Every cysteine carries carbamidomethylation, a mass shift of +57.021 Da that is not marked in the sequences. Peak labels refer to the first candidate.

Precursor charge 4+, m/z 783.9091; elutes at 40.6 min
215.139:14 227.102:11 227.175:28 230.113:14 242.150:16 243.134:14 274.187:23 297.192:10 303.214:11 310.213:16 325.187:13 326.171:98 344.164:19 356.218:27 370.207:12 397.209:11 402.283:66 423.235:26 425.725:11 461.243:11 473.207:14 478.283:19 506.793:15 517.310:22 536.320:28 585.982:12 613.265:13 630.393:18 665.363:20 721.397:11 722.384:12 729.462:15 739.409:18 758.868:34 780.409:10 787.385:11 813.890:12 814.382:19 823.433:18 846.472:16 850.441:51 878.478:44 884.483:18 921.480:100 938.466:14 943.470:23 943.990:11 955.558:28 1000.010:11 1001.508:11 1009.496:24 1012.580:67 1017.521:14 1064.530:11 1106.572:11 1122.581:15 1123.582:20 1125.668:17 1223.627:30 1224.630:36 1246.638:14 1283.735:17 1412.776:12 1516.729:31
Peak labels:
m/z 303.21: y2
m/z 402.28: y3
m/z 517.31: y4
m/z 630.39: y5
m/z 729.46: y6
m/z 955.56: y8
m/z 478.28: y8²⁺
m/z 1012.58: y9
m/z 506.79: y9²⁺
m/z 1125.67: y10
m/z 1283.74: y12
m/z 1412.78: y13
m/z 780.41: y14²⁺
m/z 878.48: y16²⁺
m/z 585.98: y16³⁺
m/z 943.99: y17²⁺
m/z 1001.51: y18²⁺
m/z 1106.57: y20²⁺
m/z 423.24: b4
m/z 536.32: b5
m/z 665.36: b6
m/z 722.38: b7
m/z 850.44: b8
m/z 425.73: b8²⁺
m/z 921.48: b9
m/z 461.24: b9²⁺
m/z 1246.64: b12
m/z 846.47: y16-CH4SO²⁺
m/z 215.14: int TL
m/z 227.10: int PE
m/z 243.13: int IE
m/z 326.17: int PID
m/z 344.16: int PVM(ox)
m/z 397.21: int APID
m/z 473.21: int PVM(ox)E
Candidate: ATLHIEGQAPIDMPVM(ox)EGTIGPEVIDVRK
Probability correct: 0.99
Modifications: oxidation on M16
Calculated monoisotopic mass: 3131.5995 Da
Error: +2.5 ppm
Share of listed intensity explained: 62%
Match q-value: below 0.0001
Observed mass: 3131.607 Da
Looks chimeric with: GATITLADSVEGYIR, 2+, precursor 783.41. Ions: b3 230.11, y7 823.43, y9 1009.50, y10 1122.58, y11 1223.63

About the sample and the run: Source organism: Aliivibrio salmonicida LFI1238. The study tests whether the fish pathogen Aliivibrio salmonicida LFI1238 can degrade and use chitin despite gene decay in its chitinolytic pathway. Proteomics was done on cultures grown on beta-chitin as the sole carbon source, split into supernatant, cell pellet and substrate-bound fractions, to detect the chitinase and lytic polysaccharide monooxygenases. The protease used was trypsin. The instrument in this experiment was Q Exactive; ions were fragmented by HCD.